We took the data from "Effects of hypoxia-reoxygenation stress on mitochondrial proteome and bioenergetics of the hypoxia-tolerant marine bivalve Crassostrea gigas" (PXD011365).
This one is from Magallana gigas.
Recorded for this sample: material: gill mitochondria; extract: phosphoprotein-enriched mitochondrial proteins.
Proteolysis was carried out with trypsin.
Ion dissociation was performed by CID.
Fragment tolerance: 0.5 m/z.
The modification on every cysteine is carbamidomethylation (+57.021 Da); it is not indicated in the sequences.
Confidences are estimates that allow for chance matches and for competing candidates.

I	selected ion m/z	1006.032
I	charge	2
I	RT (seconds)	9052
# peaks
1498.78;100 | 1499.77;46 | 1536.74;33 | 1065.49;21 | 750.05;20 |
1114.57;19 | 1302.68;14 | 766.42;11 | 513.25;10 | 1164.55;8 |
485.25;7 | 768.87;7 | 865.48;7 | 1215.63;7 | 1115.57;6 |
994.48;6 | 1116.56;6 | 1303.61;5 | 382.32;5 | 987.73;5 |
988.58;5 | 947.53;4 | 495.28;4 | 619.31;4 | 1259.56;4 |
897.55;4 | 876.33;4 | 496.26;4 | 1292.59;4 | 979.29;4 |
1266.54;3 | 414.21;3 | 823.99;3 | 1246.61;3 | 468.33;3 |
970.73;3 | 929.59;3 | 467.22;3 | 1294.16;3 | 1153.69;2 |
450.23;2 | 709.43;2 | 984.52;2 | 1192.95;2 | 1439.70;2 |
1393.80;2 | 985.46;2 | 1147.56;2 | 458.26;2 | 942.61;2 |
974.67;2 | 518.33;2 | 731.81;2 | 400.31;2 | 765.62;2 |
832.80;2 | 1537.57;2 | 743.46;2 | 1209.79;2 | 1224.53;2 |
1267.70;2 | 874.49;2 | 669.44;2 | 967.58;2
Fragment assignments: [(1114.57, "y9"), (1215.63, "y10 +T"), (1302.68, "y11 +S"), (1498.78, "y13 +PV"), (750.05, "y13(2+)"), (513.25, "b5"), (709.43, "b7 +PV"), (897.55, "b9 +ST"), (994.48, "b10 +P"), (495.28, "b5-18"), (485.25, "a5"), (1115.57, "y9+i"), (1303.61, "y11+i"), (1499.77, "y13+i")]
Ranked matches:
1. EVNGIPVSTPEQLMDIIR - 90%
Modified residues: none | Chemical formula: C87H147N23O29S | Calculated mass: 2010.0456 Da | Matched intensity: 55% | Bonds covered: 5 of 17 | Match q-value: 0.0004 | Residues the ladder does not order: E1-I5, P6-V7, E11-R18